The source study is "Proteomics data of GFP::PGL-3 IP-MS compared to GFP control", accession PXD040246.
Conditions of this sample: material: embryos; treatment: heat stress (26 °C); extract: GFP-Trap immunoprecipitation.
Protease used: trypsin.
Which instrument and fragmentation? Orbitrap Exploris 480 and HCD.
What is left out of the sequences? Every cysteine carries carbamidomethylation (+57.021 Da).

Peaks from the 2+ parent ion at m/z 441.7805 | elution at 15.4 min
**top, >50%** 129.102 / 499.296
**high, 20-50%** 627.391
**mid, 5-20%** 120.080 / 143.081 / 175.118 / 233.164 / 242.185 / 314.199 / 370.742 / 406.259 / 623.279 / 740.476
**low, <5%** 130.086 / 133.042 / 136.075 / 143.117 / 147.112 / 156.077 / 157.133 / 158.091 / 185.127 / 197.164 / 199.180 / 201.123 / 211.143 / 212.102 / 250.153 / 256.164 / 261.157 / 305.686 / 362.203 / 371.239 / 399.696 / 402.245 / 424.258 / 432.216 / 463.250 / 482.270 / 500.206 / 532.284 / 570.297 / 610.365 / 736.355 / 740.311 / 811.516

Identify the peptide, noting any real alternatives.
AALKPNLR
Est. probability: 99%
Other possibilities: none

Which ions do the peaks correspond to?
y1 (175.118), y3 (402.245), y4 (499.296), y4^2+ (250.153), y5 (627.391), y5^2+ (314.199), y6 (740.476), y6^2+ (370.742), y7 (811.516), y7^2+ (406.259), b2 (143.081), b3 (256.164), y1-NH3 (158.091), y4-NH3 (482.270), y5-NH3 (610.365), y5-NH3^2+ (305.686), internal AL-CO (157.133), internal AL (185.127), internal PN (212.102), internal LK (242.185)

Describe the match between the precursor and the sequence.
Calculated m/z 441.7796 implies an error of +2.0 ppm.

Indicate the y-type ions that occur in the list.
y1, y3, y4, y5, y6 and y7.

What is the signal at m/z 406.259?
The signal at m/z 406.259 is annotated y7^2+: the last 7 residues (ALKPNLR), charge 2+.